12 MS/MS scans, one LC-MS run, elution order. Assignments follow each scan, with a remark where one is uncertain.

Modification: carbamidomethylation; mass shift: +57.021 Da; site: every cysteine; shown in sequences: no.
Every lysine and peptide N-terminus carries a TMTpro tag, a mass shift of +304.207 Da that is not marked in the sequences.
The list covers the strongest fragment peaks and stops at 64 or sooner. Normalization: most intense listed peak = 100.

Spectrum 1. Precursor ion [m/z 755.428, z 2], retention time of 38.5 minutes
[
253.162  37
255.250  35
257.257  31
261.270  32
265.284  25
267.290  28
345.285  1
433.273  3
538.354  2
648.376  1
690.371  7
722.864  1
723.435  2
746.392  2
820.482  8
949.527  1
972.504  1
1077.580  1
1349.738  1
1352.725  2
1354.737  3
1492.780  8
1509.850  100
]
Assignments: y2 +SK = 538.354 | y4 +GQ = 723.435 | y5 +P = 820.482 | y6 +E = 949.527 | y7 +Q = 1077.580 | b1 +Q = 433.273 | b3 +QE = 690.371 | b6 +PGQ = 972.504 | p = 1509.850
Proposed sequence: QQEPGQSK
How sure: 90%

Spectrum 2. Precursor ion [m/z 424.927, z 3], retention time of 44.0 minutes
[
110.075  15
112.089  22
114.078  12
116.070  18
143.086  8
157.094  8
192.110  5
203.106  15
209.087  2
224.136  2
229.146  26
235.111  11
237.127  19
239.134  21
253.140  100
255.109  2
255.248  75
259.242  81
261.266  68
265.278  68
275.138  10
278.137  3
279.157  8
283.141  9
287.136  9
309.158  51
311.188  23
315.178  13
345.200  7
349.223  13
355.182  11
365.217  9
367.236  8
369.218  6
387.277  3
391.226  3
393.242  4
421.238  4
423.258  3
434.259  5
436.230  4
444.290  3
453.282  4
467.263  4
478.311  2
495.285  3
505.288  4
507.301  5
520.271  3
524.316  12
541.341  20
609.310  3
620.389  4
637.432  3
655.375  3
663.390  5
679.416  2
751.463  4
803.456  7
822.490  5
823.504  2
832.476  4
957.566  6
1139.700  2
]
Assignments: y3 +VLR = 387.277 | y4 +G = 444.290 | y5 +P = 541.341 | y6++ +R = 349.223 | b1 +E = 434.259 | b2 +A = 505.288 | y5-NH3 = 524.316 | y7-NH3 = 751.463 | y8-NH3 = 822.490
Proposed sequence: EAARPGVLR
How sure: 90%

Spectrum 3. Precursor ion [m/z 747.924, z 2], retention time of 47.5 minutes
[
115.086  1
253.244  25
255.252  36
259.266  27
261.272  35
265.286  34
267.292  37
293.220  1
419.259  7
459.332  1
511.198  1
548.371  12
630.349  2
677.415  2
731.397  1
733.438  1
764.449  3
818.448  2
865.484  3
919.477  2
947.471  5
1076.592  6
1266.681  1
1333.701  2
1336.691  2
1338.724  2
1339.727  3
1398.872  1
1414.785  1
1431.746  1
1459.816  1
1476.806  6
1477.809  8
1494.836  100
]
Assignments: y2 +PK = 548.371 | y3 +E = 677.415 | y4 +S = 764.449 | y5 +T = 865.484 | y7 +PN = 1076.592 | b1 +N = 419.259 | b3 +PN = 630.349 | b4 +T = 731.397 | b5 +S = 818.448 | b6 +E = 947.471 | a6 = 919.477 | p = 1494.836
Proposed sequence: NPNTSEPK
How sure: 90%

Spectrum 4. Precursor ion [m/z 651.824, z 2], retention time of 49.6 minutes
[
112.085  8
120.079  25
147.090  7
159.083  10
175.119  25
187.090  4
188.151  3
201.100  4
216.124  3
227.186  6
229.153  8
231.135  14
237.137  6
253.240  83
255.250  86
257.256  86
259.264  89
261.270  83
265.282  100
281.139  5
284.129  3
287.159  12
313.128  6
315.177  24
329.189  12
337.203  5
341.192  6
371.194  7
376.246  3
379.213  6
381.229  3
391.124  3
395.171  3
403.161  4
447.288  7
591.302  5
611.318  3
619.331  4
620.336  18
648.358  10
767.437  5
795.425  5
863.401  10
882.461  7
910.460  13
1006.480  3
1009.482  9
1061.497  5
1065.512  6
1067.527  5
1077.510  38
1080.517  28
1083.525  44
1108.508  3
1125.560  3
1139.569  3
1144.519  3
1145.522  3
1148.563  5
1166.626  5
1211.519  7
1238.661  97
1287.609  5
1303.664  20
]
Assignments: y1 +R = 175.119 | b1 +A = 376.246 | b2 +A = 447.288 | b4 +SN = 648.358 | b5 +F = 795.425 | b6 +D = 910.460 | y3-CH4SO = 329.189 | y8-CH4SO = 863.401 | a5 = 767.437 | a6 = 882.461 | Imm-R-NH3 = 112.085 | Imm-F = 120.079
Proposed sequence: AASNFDAM[Oxidation]R
How sure: 90%

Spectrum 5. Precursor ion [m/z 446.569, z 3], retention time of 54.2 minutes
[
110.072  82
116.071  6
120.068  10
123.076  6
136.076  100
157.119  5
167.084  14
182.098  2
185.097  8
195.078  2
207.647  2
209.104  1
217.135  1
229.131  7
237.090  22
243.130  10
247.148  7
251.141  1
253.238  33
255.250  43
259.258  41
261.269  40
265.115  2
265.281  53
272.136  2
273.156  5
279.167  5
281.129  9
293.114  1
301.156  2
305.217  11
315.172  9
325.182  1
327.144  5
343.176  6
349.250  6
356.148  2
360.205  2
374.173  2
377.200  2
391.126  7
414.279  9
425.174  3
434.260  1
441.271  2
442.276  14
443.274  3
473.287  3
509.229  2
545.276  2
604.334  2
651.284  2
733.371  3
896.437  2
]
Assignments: y3 +ANR = 360.205 | y4 +L = 473.287 | y5 +M = 604.334 | y6 +E = 733.371 | y7 +Y = 896.437 | b1 +H = 442.276 | y2-NH3 = 272.136 | y3-NH3 = 343.176 | a1 = 414.279 | Imm-H = 110.072 | Imm-Y = 136.076 | intact tag = 305.217
Proposed sequence: HYEMLANR
How sure: 99%

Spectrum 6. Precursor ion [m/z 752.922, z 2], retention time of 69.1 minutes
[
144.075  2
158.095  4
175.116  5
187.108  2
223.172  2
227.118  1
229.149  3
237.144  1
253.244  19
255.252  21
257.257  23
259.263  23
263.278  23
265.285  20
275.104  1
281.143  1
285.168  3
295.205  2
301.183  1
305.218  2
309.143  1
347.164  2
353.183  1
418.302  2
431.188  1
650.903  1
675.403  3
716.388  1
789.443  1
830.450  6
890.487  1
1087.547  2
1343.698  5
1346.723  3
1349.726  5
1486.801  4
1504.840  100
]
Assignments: y1 +R = 175.116 | y7 = 830.450 | y10 +AAD = 1087.547 | b1 +L = 418.302 | b4 +AAD = 675.403 | b5 +N = 789.443 | b6 +T = 890.487 | y1-NH3 = 158.095 | p = 1504.840
Proposed sequence: LAADNTQLQAR
How sure: 90%

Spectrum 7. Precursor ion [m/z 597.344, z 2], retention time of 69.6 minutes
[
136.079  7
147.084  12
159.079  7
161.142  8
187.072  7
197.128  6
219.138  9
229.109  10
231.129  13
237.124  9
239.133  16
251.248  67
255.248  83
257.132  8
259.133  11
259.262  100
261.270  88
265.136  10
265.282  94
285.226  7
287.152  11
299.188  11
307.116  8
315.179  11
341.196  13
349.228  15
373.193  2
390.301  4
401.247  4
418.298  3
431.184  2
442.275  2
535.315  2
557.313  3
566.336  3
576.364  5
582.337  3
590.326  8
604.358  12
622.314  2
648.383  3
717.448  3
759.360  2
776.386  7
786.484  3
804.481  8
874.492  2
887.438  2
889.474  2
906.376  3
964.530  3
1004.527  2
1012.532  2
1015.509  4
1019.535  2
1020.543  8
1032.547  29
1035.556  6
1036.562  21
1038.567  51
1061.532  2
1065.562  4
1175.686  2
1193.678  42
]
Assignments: y5 = 590.326 | y7 +GE = 776.386 | b1 +L = 418.298 | b3 +GE = 604.358 | b4 +L = 717.448 | b5 +S = 804.481 | y5-NH3++ = 287.152 | y7-NH3 = 759.360 | a1 = 390.301 | a3 = 576.364 | p = 1193.678
Proposed sequence: LGELSSQR
How sure: 90%

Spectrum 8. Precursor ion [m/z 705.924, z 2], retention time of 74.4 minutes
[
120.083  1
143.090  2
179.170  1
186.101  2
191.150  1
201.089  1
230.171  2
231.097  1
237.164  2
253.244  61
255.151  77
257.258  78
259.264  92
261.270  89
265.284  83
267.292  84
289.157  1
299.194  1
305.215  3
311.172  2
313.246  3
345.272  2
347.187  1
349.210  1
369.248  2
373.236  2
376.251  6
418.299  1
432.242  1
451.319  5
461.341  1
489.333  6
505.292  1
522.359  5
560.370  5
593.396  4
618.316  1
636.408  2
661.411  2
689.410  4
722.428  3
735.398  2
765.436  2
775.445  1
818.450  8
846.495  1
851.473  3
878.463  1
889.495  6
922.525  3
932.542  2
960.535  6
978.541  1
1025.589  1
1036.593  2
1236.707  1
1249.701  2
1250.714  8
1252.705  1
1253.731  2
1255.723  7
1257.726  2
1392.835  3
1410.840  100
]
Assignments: y1 +K = 451.319 | y2 +A = 522.359 | y3 +A = 593.396 | y4 +E = 722.428 | y5 +E = 851.473 | y6 +A = 922.525 | b1 +A = 376.251 | b2 +L = 489.333 | b3 +A = 560.370 | b4 +E = 689.410 | b5 +E = 818.450 | b6 +A = 889.495 | b7 +A = 960.535 | a2 = 461.341 | p = 1410.840 | intact tag = 305.215
Proposed sequence: ALAEEAAK
How sure: 90%

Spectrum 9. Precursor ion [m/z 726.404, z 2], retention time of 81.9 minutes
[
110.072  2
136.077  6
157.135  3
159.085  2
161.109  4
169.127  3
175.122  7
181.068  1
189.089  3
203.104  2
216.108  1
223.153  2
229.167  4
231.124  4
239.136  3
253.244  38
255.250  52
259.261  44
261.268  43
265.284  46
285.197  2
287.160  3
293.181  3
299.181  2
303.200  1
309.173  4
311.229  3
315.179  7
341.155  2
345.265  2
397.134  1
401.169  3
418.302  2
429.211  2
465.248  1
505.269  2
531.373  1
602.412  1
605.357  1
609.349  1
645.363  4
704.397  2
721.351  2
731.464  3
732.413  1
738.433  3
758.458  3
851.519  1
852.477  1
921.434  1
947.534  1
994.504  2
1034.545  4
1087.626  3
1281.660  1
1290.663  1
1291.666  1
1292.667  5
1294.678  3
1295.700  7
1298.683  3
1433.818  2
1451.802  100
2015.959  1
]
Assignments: y1 +R = 175.122 | y5 = 505.269 | y7 +SE = 721.351 | y9 +AE = 921.434 | b1 +L = 418.302 | b2 +L = 531.373 | b3 +A = 602.412 | b4 +E = 731.464 | b6 +SE = 947.534 | p = 1451.802
Proposed sequence: LLAESESAATR
How sure: 90%

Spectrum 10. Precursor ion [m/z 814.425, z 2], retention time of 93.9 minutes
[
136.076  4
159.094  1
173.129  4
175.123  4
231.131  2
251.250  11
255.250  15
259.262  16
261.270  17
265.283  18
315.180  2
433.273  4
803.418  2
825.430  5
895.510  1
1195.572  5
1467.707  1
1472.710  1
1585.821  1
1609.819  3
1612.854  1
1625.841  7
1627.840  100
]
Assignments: y7 = 825.430 | y11 = 1195.572 | b1 +Q = 433.273 | b5 = 803.418 | p = 1627.840 | Imm-Y = 136.076
Proposed sequence: QPTGDYMGVSLR
How sure: 60%

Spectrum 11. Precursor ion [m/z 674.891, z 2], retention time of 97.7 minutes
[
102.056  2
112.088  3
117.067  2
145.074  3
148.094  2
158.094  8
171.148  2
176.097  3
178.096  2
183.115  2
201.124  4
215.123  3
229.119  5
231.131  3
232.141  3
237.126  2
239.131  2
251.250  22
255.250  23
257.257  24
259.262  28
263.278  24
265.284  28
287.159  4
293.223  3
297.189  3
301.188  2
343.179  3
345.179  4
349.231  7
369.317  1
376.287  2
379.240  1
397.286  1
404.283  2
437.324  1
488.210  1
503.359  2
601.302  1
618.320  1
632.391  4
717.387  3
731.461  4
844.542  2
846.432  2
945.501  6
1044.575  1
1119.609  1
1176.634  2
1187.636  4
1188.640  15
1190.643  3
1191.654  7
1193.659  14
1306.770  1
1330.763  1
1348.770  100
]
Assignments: y2 +GR = 232.141 | y6 = 618.320 | y7 +V = 717.387 | y8 +E = 846.432 | y9 +V = 945.501 | b1 +V = 404.283 | b3 +VE = 632.391 | b4 +V = 731.461 | b5 +L = 844.542 | y1-NH3 = 158.094 | y5-NH3 = 488.210 | y6-NH3 = 601.302 | a1 = 376.287 | p = 1348.770 | Imm-E = 102.056 | Imm-R-NH3 = 112.088
Proposed sequence: VVEVLSGEGR
How sure: 90%

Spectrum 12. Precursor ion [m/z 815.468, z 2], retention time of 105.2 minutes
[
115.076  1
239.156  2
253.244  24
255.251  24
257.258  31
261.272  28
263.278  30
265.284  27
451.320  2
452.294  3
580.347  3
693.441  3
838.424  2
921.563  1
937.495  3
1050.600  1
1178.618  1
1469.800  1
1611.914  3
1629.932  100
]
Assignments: y1 +K = 451.320 | y3 +LE = 693.441 | y5 +EV = 921.563 | b2 +FQ = 580.347 | b4 +EE = 838.424 | b5 +V = 937.495 | b6 +L = 1050.600 | p = 1629.932
Proposed sequence: FQEEVLEK
How sure: 90%

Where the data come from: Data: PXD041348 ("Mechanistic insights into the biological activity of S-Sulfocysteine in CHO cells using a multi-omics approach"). Sample origin: Cricetulus griseus. The sample: run type: fraction series; strain: CHO-K1 GS; material: cells; extract: tryptic peptides, high pH reversed-phase fraction; fraction: fraction 2. Proteins were cut into peptides with trypsin. Analysis was carried out on timsTOF Pro.